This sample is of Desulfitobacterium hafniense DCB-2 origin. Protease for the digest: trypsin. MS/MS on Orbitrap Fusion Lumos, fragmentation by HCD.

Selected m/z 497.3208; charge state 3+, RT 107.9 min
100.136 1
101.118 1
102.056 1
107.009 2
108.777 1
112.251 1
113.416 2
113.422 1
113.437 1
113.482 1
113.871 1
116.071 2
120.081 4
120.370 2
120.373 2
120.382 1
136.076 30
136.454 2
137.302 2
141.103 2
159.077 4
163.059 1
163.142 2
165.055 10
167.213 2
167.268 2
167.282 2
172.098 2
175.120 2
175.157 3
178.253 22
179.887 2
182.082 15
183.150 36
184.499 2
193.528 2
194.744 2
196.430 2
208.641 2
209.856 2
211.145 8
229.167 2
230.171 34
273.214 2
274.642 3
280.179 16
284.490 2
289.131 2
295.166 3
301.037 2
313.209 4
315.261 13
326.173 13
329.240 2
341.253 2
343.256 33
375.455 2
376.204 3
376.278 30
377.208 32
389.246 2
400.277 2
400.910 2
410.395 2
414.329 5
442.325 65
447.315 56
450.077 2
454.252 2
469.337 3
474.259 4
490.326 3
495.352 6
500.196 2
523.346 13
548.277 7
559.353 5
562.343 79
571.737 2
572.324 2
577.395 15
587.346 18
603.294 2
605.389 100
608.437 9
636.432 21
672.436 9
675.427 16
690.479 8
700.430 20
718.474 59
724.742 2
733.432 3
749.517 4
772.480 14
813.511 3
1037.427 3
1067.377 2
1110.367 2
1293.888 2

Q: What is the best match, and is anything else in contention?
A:
- (tmt)-LVYLPIDAK(tmt)	confident

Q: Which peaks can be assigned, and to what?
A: 136.08 is Imm-Y, 183.15 is LP-CO internal, 211.15 is LP internal, 230.17 is tag ion, 315.26 is a1, 326.17 is PID internal, 343.26 is b1, 376.28 is y1, 414.33 is a2, 442.33 is b2, 447.32 is y2, 562.34 is y3, 577.40 is a3, 605.39 is b3, 675.43 is y4, 690.48 is a4, 718.47 is b4, 772.48 is y5

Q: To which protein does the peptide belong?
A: Recombinase RmuC (Dhaf_3231, B8G1J7), residues 261 to 269.

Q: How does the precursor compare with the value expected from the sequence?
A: The computed m/z is 497.3180; the error is therefore +5.6 ppm.

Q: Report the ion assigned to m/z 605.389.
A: Peak at m/z 605.389, assigned b3: the first 3 residues (LVY), charge 1+.